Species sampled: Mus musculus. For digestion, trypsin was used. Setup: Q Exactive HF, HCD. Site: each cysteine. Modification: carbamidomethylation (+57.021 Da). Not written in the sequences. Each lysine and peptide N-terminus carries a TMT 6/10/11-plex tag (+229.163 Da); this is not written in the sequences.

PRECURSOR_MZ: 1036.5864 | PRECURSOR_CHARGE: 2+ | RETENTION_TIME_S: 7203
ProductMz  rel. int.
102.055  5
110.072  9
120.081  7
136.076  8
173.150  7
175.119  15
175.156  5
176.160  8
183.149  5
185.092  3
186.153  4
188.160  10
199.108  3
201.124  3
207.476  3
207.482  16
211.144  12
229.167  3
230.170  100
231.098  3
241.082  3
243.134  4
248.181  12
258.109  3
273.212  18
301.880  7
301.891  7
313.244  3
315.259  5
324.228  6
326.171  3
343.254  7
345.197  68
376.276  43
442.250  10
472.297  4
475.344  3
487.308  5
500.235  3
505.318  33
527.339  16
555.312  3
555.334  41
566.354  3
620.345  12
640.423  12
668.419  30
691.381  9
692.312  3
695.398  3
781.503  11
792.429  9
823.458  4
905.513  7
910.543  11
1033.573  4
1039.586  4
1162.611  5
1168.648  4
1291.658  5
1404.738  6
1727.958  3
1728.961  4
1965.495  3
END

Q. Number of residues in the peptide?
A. Number of residues: 14.

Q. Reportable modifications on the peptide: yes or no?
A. Modifications to report: none.

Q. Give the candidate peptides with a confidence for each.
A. DPLILEEQLTADEK
Assignment confidence: almost certain, 99%

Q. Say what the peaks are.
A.
230.170: tag ion
345.197: b1
376.276: y1
555.334: b3
505.318: y2
668.419: b4
527.339: a3
640.423: a4
211.144: internal PL
620.345: y3
781.503: b5
910.543: b6
442.250: b2
691.381: y4
792.429: y5
905.513: y6
1404.738: y10
324.228: internal PLI
183.149: internal PL-CO
1162.611: y8
487.308: y2-H2O
102.055: immonium E
1291.658: y9
1039.586: b7
243.134: internal LE
1033.573: y7
1728.961: y13 13C
500.235: internal LEEQ
258.109: internal EQ
695.398: internal PLILEE
1727.958: y13
566.354: internal PLILE

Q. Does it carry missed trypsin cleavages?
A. No missed sites.

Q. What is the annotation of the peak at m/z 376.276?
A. m/z 376.276 is identified as y1, representing the last residue (K), charge 1+.